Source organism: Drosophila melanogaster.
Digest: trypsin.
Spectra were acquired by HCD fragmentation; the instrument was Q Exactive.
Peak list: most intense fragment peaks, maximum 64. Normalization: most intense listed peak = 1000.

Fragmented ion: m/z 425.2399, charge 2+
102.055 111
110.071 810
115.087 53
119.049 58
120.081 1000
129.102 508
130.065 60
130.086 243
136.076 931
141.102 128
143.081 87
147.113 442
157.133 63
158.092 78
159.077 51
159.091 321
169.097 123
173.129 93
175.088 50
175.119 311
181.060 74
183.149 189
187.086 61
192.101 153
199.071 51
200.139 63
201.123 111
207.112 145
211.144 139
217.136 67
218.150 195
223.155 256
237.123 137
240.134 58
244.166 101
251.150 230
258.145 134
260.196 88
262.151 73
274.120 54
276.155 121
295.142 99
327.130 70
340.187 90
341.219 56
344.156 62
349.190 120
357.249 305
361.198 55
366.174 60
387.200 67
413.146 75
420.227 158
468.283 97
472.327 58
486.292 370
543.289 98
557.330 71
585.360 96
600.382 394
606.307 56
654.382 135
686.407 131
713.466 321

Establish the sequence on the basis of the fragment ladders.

With m/z 425.2399 and charge 2+, the precursor has a neutral mass of 848.465 Da.

Take water plus a proton (19.018) as the start and read the y series from the C-terminus:
y1 147.113: +128.095 = K
y2 260.196: +113.083 = L/I
y3 357.249: +97.053 = P
y4 486.292: +129.043 = E
y5 585.360: +99.068 = V
y6 686.407: +101.047 = T
Taking the last y ion from MH+ leaves 163.07 = Y

YTVEPLK matches; calculated mass 848.464 Da. The mass differences alone cannot distinguish L from I.

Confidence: 0.99
Interpreted peaks: 102.055 is E immonium; 129.102 is y1-H2O; 130.086 is y1-NH3; 136.076 is Y immonium; 147.113 is y1; 237.123 is a2; 260.196 is y2; 340.187 is int EPL; 357.249 is y3; 468.283 is y4-H2O; 486.292 is y4; 585.360 is y5; 686.407 is y6